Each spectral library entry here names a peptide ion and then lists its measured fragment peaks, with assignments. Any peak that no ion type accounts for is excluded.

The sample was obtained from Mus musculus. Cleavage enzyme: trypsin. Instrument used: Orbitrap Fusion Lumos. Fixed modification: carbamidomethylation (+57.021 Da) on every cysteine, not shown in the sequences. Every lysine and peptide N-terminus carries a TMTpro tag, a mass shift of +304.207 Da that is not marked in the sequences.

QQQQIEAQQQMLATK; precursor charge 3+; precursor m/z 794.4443
101.072	448	imm. Q
243.135	199	int. IE
257.125	405	int. QQ
305.216	293	tag ion
433.273	401	b1
451.323	728	y1
552.371	578	y2
561.334	549	b2
623.410	599	y3
689.395	516	b3
736.492	497	y4
817.449	999	b4
867.530	229	y5
930.537	401	b5
1059.593	538	b6
1130.601	298	b7
Probability: 0.99

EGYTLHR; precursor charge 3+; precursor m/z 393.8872
102.056	62	imm. E
110.072	421	imm. H
112.087	54	imm. R-NH3
136.076	999	imm. Y
156.593	66	y2(2+)
157.109	26	y1-H2O
158.093	87	y1-NH3
175.120	498	y1
251.151	54	int. LH
294.170	30	y2-H2O
295.152	111	y2-NH3
305.216	173	tag ion
312.180	302	y2
352.200	96	int. TLH
406.264	63	a1
425.264	229	y3
434.260	260	b1
463.287	29	a2
473.271	38	b2-H2O
491.281	524	b2
526.312	238	y4
626.349	158	a3
654.346	136	b3
728.391	27	y6-H2O
737.386	34	b4-H2O
746.398	51	y6
755.396	31	b4
Probability: 0.99

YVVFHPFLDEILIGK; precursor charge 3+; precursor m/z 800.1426
110.072	999	imm. H
120.081	493	imm. F
136.076	227	imm. Y
217.135	201	int. PF-CO
245.130	294	int. PF
305.216	172	tag ion
358.165	90	int. LDE
440.286	55	a1
451.322	342	y1
468.282	254	b1
473.243	204	int. PFLD
475.778	215	b5(2+)
508.346	510	y2
567.350	364	b2
597.838	119	b7(2+)
602.286	155	int. PFLDE
621.428	364	y3
654.378	58	b8(2+)
666.415	709	b3
711.900	262	b9(2+)
734.512	185	y4
776.416	239	b10(2+)
813.485	785	b4
922.557	112	a5
950.546	276	b5
Probability: 0.99

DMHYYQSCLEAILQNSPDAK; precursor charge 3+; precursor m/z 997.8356
110.072	471	imm. H
136.077	168	imm. Y
305.214	151	tag ion
344.676	420	b3(2+)
420.243	479	b1
426.207	726	b4(2+)
451.324	570	y1
507.744	339	b5(2+)
522.359	921	y2
551.291	248	b2
571.773	731	b6(2+)
606.276	283	b7-H2O(2+)
615.287	370	b7(2+)
637.384	179	y3
660.348	250	a3
686.295	308	b8-H2O(2+)
686.795	374	b8-NH3(2+)
688.338	821	b3
695.300	535	b8(2+)
734.444	942	y4
751.848	373	b9(2+)
816.359	999	b10(2+)
821.475	476	y5
851.413	479	b4
851.883	377	b11(2+)
935.510	393	y6
1014.471	274	b5
Probability: 0.99

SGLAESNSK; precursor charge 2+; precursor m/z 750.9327
305.216	999	tag ion
392.249	729	b1
449.276	362	b2
451.323	714	y1
538.346	369	y2
562.351	417	b3
633.388	669	b4
739.433	469	y4
762.433	546	b5
868.458	331	y5
Probability: 0.99